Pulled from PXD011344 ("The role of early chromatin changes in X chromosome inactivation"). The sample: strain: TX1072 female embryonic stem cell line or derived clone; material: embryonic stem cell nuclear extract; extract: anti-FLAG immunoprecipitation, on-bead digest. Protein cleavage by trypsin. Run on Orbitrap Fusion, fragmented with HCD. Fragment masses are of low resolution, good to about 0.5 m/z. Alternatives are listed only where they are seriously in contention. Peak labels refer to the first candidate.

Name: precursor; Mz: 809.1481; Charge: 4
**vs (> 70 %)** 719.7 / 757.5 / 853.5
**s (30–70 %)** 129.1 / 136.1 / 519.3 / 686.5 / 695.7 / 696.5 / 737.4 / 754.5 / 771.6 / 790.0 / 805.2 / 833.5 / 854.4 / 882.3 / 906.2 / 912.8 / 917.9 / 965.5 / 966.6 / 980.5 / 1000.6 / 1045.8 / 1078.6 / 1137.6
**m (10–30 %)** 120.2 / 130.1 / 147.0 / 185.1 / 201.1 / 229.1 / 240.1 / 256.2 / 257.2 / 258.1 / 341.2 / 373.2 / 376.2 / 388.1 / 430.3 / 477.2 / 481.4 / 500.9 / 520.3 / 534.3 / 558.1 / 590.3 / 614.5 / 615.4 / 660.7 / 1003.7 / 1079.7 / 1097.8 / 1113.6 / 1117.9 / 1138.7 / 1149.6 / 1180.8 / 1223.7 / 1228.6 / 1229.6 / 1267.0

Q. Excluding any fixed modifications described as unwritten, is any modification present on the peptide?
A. No, none to report.

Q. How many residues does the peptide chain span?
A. 27 residues in total.

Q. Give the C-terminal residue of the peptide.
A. Lysine, K.

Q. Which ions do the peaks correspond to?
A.
  147.0 y1 +K
  519.3 y4 +PFQ
  590.3 y5 +A
  737.4 y6 +F
  965.5 y8 +VE
  1078.6 y9 +I
  1149.6 y10 +A
  790.0 y13²⁺ +EYH
  1003.7 y17²⁺
  1117.9 y19²⁺ +LD
  534.3 b4
  754.5 b6 +GY
  853.5 b7 +V
  1000.6 b8 +F
  500.9 b8²⁺
  1113.6 b9 +L
  1228.6 b10 +D
  695.7 b17³⁺
  719.7 b18³⁺ +A
  833.5 b21³⁺ +IVE
  906.2 b23³⁺ +FA
  129.1 y1-H2O
  258.1 y2-NH3
  882.3 y15²⁺ or b22³⁺
  120.2 imm F
  136.1 imm Y
  520.3 y4 isotope
  854.4 b7 isotope
  966.6 y8 isotope
  1079.7 y9 isotope
  1229.6 b10 isotope

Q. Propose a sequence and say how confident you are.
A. DRFDGYVFLDNKGQEYHAIVEFAPFQK, probability 0.99

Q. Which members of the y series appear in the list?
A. y1, y4, y5, y6, y8, y9, y10, y13, y17 and y19.

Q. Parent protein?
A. UPF3 regulator of nonsense transcripts homolog B (yeast) (Upf3b, Q3ULL6), residues 112 to 138.